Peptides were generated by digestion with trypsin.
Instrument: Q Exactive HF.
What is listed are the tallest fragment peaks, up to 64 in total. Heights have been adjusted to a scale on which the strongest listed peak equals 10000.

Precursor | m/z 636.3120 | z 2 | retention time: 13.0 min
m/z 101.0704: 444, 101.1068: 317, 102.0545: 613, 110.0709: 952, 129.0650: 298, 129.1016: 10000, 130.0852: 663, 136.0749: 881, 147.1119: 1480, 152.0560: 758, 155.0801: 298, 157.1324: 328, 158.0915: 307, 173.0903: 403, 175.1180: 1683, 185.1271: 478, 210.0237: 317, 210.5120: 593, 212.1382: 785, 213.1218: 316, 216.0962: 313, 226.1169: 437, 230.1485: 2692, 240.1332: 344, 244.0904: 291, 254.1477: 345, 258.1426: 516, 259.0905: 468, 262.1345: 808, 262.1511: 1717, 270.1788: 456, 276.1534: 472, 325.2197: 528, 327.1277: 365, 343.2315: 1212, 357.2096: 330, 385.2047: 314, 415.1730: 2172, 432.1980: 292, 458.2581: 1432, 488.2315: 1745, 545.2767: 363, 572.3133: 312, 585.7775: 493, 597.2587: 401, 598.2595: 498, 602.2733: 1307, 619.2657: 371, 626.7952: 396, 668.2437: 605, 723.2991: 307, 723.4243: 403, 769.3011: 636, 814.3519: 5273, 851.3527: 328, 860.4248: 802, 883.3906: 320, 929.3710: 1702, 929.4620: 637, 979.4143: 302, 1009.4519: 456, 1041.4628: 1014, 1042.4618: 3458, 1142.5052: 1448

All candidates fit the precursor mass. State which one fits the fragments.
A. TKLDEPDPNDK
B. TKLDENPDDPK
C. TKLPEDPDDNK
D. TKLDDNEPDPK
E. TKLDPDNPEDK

E, that is, TKLDPDNPEDK.

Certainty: secure
Peak annotations: imm. K = 101.1068; imm. E = 102.0545; y1-H2O = 129.1016; y1-NH3 = 130.0852; y1 = 147.1119; b2-H2O = 212.1382; b2-NH3 = 213.1218; b2 = 230.1485; y2 = 262.1345; b3-H2O = 325.2197; int. PDN = 327.1277; b3 = 343.2315; int. KLD = 357.2096; b4 = 458.2581; y4 = 488.2315; y10^2 = 585.7775; y5 = 602.2733; int. PDNPED = 668.2437; y7 = 814.3519; y8 = 929.3710; y9 = 1042.4618